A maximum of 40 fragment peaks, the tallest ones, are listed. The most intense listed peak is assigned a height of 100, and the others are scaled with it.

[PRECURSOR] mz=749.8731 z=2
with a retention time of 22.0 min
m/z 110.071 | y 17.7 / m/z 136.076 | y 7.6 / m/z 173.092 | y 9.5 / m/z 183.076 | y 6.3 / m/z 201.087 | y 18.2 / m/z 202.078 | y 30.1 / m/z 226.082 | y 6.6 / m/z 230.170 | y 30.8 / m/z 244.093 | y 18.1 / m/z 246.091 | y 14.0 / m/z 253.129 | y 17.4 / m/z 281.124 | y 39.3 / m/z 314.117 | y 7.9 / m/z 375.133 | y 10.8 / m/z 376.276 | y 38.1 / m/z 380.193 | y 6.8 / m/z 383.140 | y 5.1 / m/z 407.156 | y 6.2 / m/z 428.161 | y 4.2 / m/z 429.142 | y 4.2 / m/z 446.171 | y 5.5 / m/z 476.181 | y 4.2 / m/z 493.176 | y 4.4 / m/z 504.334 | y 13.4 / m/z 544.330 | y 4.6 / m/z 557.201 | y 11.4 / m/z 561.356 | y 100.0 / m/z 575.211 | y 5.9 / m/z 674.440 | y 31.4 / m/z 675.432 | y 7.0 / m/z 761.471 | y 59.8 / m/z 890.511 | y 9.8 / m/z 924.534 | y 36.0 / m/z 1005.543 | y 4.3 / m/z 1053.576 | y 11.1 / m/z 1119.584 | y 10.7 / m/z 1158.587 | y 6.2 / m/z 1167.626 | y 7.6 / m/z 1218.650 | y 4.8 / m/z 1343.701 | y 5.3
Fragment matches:
y1 +K(tmt)	376.276
y2 +Q	504.334
y3 +G	561.356
y4 +I	674.440
y5 +S	761.471
y6 +Y	924.534
y7 +E	1053.576
y8 +N	1167.626
b2 +EA	201.087
b4 +MN	446.171
b5 +E	575.211
y3-NH3	544.330
b2-H2O	183.076
b3-H2O	314.117
b4-H2O	428.161
b4-NH3	429.142
b5-H2O	557.201
a2	173.092
internal NE-H2O	226.082
internal NE	244.093
internal MN	246.091
internal MNE	375.133
internal NEY	407.156
Y immonium	136.076
whole tag	230.170
Likeliest peptide: EAMNEYSIGQK(tmt)
Reliability: 99%
Calculated monoisotopic mass: 1497.7336 Da
Matched intensity: 73%
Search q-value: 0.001
Protein match: Aminopeptidase P family protein (EU348_03315, A0A411DIP1)

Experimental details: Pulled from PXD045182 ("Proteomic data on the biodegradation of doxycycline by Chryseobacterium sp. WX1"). Sample organism: Chryseobacterium sp. P567. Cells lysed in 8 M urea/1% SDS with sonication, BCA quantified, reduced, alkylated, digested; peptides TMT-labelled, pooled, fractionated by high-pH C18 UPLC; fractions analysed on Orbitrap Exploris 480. Recorded for this sample: strain: WX1; material: cells; time: 24 h; medium: doxycycline degradation medium. Protein digestion was performed with trypsin. Instrument used: Orbitrap Exploris 480. Fragmentation used: HCD.